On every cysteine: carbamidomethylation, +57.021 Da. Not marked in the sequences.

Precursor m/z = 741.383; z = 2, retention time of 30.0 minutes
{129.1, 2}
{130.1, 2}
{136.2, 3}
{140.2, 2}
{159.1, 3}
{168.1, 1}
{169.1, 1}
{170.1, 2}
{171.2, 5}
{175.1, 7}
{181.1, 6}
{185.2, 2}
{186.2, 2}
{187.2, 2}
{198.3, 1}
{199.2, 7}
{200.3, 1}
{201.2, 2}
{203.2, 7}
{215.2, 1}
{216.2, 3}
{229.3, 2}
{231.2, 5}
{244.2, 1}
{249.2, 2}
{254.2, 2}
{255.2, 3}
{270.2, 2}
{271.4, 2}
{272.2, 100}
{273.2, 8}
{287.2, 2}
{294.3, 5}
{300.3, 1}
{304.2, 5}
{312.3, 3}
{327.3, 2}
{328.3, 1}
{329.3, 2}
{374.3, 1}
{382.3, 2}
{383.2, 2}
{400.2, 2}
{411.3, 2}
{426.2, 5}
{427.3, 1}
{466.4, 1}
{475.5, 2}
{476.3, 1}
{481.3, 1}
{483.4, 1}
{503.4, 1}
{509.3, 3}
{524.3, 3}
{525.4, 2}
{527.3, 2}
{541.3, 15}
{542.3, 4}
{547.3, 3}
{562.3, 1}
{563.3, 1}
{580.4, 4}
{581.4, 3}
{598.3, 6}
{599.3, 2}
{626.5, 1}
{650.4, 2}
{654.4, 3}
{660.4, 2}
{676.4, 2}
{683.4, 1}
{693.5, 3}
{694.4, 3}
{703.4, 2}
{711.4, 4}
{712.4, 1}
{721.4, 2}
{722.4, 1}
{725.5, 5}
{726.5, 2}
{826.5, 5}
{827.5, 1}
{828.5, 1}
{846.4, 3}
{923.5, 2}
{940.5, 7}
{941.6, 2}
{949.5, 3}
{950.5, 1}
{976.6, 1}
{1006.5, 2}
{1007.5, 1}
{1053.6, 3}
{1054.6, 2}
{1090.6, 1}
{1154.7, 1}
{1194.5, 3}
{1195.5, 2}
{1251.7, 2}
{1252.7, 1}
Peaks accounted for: 175.1 (y1); 203.2 (a2); 231.2 (b2); 255.2 (y2-NH3); 272.2 (y2); 426.2 (y4-H2O); 427.3 (y4-H2O isotope); 527.3 (y10++); 541.3 (y5); 542.3 (b5); 654.4 (y6); 725.5 (y7); 726.5 (y7 isotope); 826.5 (y8); 827.5 (y8 isotope); 940.5 (y9); 941.6 (b9); 1053.6 (y10); 1054.6 (y10 isotope); 1251.7 (y12); 1252.7 (y12 isotope)
Putative peptide: TEPTLNTAIPGDPR
Est. probability: 99%
Mods: none
Molecular formula: C63H104N18O23
Cleavages seen: 9 of 13
Measured neutral mass: 1480.751 Da
Order not fixed by the main ion series: T1-E2, P3-T4, P10-D12

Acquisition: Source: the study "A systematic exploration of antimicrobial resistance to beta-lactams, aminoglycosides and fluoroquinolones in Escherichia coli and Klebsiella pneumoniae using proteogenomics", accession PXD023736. Species of origin: Escherichia coli. Clinical Escherichia coli and Klebsiella pneumoniae isolates were profiled by whole genome sequencing, broth microdilution susceptibility testing and shotgun proteomics to see which antimicrobial resistance proteins can be detected by LC-MS/MS and explain resistance to beta-lactams, aminoglycosides and fluoroquinolones. Protein abundances, including porins, were compared between resistant and susceptible isolates. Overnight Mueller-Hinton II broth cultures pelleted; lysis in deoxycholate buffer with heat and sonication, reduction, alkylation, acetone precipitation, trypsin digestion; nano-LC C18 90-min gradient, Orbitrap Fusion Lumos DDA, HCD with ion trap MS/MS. Recorded for this sample: material: cell pellet; medium: Mueller-Hinton II broth; time: overnight culture. The peptides come from proteins digested with trypsin. Measured on Orbitrap Fusion Lumos (HCD). Fragment masses are of low resolution, good to about 0.5 m/z.